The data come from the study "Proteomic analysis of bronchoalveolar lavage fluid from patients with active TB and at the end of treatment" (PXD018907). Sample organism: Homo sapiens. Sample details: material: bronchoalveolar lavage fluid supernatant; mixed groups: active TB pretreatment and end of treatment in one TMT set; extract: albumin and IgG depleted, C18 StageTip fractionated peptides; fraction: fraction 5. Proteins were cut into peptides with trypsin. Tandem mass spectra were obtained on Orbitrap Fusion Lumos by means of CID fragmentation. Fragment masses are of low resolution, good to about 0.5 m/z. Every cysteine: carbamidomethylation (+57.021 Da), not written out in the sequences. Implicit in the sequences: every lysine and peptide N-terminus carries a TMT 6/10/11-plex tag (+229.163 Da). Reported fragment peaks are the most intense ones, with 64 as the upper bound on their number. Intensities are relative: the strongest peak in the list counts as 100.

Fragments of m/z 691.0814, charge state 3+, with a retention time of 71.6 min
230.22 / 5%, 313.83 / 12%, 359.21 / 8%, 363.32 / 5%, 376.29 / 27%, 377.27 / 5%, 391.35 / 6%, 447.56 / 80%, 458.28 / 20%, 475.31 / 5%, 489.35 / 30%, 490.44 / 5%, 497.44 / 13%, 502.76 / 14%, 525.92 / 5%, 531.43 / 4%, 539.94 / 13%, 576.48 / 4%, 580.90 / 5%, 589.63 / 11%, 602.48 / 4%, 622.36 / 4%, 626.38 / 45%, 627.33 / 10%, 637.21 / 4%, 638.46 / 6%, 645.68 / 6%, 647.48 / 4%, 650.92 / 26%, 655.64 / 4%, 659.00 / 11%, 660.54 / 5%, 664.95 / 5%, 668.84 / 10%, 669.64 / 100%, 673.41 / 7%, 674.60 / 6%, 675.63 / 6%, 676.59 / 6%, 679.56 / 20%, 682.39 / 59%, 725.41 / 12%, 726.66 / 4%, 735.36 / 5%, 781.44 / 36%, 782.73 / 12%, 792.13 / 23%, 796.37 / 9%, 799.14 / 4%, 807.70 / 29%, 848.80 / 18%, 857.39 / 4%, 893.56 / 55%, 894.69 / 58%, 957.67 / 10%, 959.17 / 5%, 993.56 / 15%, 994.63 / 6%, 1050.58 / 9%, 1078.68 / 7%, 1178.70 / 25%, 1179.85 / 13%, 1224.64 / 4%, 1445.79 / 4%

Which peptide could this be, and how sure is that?
* EVPPELVGQPAVHLK (confident)

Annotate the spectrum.
- 376.29: y1
- 489.35: y2
- 626.38: y3
- 313.83: y3^2
- 725.41: y4
- 363.32: y4^2
- 796.37: y5
- 893.56: y6
- 447.56: y6^2
- 1078.68: y8
- 539.94: y8^2
- 807.70: y13^2
- 359.21: b1
- 458.28: b2
- 781.44: b5
- 894.69: b6
- 993.56: b7
- 497.44: b7^2
- 1050.58: b8
- 525.92: b8^2
- 1178.70: b9
- 638.46: b10^2
- 1445.79: b12
- 792.13: b13^2
- 848.80: b14^2
- 664.95: b11-18^2
- 589.63: y9^2 or b9^2
- 377.27: y1 isotope
- 490.44: y2 isotope
- 627.33: y3 isotope
- 994.63: b7 isotope
- 1179.85: b9 isotope

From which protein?
Calpain-1 catalytic subunit (CAPN1, P07384), residues 447 to 461.

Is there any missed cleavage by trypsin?
Zero missed sites.

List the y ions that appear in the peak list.
y1, y2, y3, y4, y5, y6, y8 and y13.

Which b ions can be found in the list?
b1, b2, b5, b6, b7, b8, b9, b10, b12, b13 and b14.